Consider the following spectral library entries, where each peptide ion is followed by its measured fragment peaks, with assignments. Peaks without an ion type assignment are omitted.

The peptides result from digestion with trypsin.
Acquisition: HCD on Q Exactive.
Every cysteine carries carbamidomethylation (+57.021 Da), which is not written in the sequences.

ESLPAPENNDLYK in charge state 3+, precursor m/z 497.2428
129.103	99	y1-H2O
130.086	42	y1-NH3
136.076	80	Y immonium
141.102	60	internal PA-CO
147.113	100	y1
169.097	54	internal PA
189.087	40	a2
199.071	42	b2-H2O
199.107	24	internal PE-CO
217.081	49	b2
227.103	36	internal PE
310.176	44	y2
312.155	29	b3-H2O
344.120	28	internal NND
409.208	57	b4-H2O
423.259	42	y3
487.728	27	y8-H2O++
488.222	36	y8-NH3++
538.283	36	y4
570.214	29	internal PENND
652.323	43	y5
749.353	26	y6-NH3
766.366	98	y6
895.418	51	y7
992.462	32	y8
Certainty: 99%

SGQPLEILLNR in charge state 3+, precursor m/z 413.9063
86.097	100	L/I immonium
101.071	16	Q immonium
102.055	10	E immonium
117.066	4	a2
145.061	6	b2
158.093	2	y1-NH3
175.120	14	y1
183.150	14	internal PL-CO
186.088	4	internal GQ
199.181	6	internal IL-CO
211.145	12	internal PL
227.176	4	internal IL
228.135	6	internal LN
243.134	4	internal LE
272.135	9	y2-NH3
273.118	11	b3
289.163	14	y2
340.188	19	internal PLE
370.174	7	b4
385.220	7	y3-NH3
402.247	55	y3
453.273	5	internal PLEI
483.254	5	b5
515.331	48	y4
612.300	8	b6
628.418	18	y5
725.382	3	b7
757.456	9	y6
Certainty: 99%

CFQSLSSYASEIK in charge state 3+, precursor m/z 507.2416
120.081	43	F immonium
129.102	27	y1-H2O
130.086	9	y1-NH3
133.043	12	a1
136.076	100	Y immonium
147.113	20	y1
198.088	6	internal QS-H2O
199.071	7	internal SE-H2O
207.113	17	internal YA-CO
216.098	9	internal QS
217.081	6	internal SE
223.108	16	internal SY-CO
235.109	5	internal YA
251.103	9	internal SY
260.197	31	y2
270.109	12	internal ASE-H2O
280.110	26	a2
288.118	11	internal ASE
308.106	14	b2
371.230	7	y3-H2O
418.154	5	b3-H2O
436.165	24	b3
451.181	6	internal YASE
476.272	26	y4
505.184	22	b4-H2O
523.197	26	b4
547.309	59	y5
618.265	7	b5-H2O
710.371	29	y6
797.402	25	y7
884.437	19	y8
Certainty: 99%

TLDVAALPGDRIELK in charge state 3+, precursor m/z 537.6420
129.103	22	y1-H2O
130.087	7	y1-NH3
147.113	16	y1
187.145	100	a2
215.139	23	b2
242.151	10	internal VAA
260.198	10	y2
286.140	32	internal DVA
330.166	21	b3
357.178	23	internal DVAA
464.268	32	y8++
591.847	7	y11++
668.338	7	internal PGDRIE
909.514	7	y8-H2O
927.529	87	y8
1040.609	10	y9
Certainty: 99%